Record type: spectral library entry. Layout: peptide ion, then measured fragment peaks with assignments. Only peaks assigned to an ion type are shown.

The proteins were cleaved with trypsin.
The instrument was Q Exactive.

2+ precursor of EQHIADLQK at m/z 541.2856
101.0715,25.83 (imm Q)
102.0554,18.12 (a1)
110.0716,100.00 (imm H)
129.1023,91.53 (y1-H2O)
130.0864,49.06 (y1-NH3)
147.1129,72.09 (y1)
157.1338,4.17 (internal IA-CO)
185.1281,5.43 (internal IA)
223.1559,21.48 (internal HI-CO)
240.0983,20.40 (b2-H2O)
241.0821,7.27 (b2-NH3)
242.1502,16.92 (internal LQ)
251.1500,20.00 (internal HI)
257.1625,21.80 (y2-H2O)
258.1118,10.21 (b2)
258.1453,31.62 (y2-NH3)
275.1718,16.17 (y2)
300.1557,18.06 (internal IAD)
377.1563,62.46 (b3-H2O)
388.2571,31.92 (y3)
395.1661,51.94 (b3)
404.2227,5.43 (y7-NH3 2+)
412.7346,46.84 (y7 2+)
437.2175,23.62 (internal HIAD)
468.2547,7.73 (y8-NH3 2+)
490.2411,24.16 (b4-H2O)
508.2505,14.35 (b4)
532.2751,18.83 (p-H2O 2+)
557.2957,7.32 (y5-NH3)
561.2781,13.70 (b5-H2O)
574.3196,54.01 (y5)
670.3801,4.60 (y6-NH3)
676.3038,51.05 (b6-H2O)
687.4105,47.29 (y6)
694.3185,22.63 (b6)
789.3860,13.36 (b7-H2O)
807.4119,15.48 (b7)
824.4643,35.35 (y7)
Confidence: 0.99

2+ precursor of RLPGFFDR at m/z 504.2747
112.0875,18.91 (imm R-NH3)
120.0813,83.61 (imm F)
157.1096,17.60 (y1-H2O)
158.0926,10.42 (y1-NH3)
175.1193,100.00 (y1)
242.1973,5.11 (a2)
253.1652,5.66 (b2-NH3)
270.1928,9.89 (b2)
273.1193,3.69 (y2-NH3)
369.6809,4.52 (y6 2+)
495.7628,24.88 (p-NH3 2+)
543.3421,4.70 (a5)
564.2474,4.81 (internal PGFFD)
571.3376,21.16 (b5)
641.3130,10.55 (y5)
738.3597,54.41 (y6)
833.4324,41.32 (b7)
851.4453,21.53 (y7)
Confidence: 0.95

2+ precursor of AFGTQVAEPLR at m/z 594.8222
101.0713,16.06 (imm Q)
120.0810,88.21 (imm F)
158.0923,4.56 (y1-NH3)
175.1189,36.44 (y1)
191.1176,79.75 (a2)
219.1128,34.88 (b2)
230.1121,4.70 (internal TQ)
269.1247,12.88 (internal GTQ-H2O)
276.1327,7.09 (b3)
287.1351,7.39 (internal GTQ)
359.1705,4.64 (b4-H2O)
368.2316,17.11 (y3-NH3)
385.2553,54.07 (y3)
397.7256,4.38 (y7-H2O 2+)
476.7654,7.64 (y9-H2O 2+)
496.2826,5.14 (y4-H2O)
514.2994,18.93 (y4)
585.3351,100.00 (y5)
684.4024,65.52 (y6)
795.4307,13.87 (y7-NH3)
812.4593,46.80 (y7)
913.5113,7.79 (y8)
952.5258,8.01 (y9-H2O)
953.5088,6.62 (y9-NH3)
970.5302,65.42 (y9)
Confidence: 0.99

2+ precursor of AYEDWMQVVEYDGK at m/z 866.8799
129.1027,11.26 (y1-H2O)
136.0757,100.00 (imm Y)
147.1130,9.27 (y1)
159.0922,10.67 (imm W)
204.1348,9.56 (y2)
207.1136,45.31 (a2)
235.1072,14.55 (b2)
293.1131,7.39 (internal YE)
319.1605,9.08 (y3)
482.2240,14.95 (y4)
611.2601,21.29 (y5)
710.3351,14.01 (y6)
1068.4998,10.77 (y9)
Confidence: 0.99